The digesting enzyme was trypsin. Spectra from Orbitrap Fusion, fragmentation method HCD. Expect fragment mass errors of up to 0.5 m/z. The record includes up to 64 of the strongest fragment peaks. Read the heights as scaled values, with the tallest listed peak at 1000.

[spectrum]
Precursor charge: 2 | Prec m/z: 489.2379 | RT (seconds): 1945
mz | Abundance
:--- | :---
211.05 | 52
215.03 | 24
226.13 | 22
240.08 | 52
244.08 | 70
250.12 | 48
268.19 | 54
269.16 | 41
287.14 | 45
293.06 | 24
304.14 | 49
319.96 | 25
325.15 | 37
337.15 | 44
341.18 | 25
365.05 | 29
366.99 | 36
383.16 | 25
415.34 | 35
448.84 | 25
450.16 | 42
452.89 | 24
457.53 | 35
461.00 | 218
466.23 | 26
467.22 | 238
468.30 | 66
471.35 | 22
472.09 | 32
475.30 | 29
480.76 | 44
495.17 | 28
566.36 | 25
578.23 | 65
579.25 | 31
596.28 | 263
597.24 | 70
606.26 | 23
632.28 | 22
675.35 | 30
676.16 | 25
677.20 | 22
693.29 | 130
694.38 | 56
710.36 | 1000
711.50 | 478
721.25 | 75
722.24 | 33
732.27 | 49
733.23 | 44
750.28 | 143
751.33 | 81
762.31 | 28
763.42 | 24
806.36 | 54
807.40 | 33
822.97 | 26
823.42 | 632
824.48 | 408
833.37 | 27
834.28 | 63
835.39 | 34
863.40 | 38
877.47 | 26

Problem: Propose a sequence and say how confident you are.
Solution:
- GPLNEYER, probability 0.99

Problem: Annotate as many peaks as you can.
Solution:
y2 +ER	304.14
y3 +Y	467.22
y4 +E	596.28
y5 +N	710.36
y6 +L	823.42
y7^2+ +P	461.00
b3 +GPL	268.19
y2-NH3	287.14
y4-H2O	578.23
y5-NH3	693.29
y6-NH3	806.36
b3-H2O	250.12
y3 isotope	468.30
y4 isotope	597.24
y5-NH3 isotope	694.38
y5 isotope	711.50
y6-NH3 isotope	807.40
y6 isotope	824.48

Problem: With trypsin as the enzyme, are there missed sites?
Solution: No missed sites.

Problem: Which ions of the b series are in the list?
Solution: b3.

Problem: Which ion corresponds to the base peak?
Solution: m/z 710.36, ion y5, the last 5 residues (NEYER), charge 1+.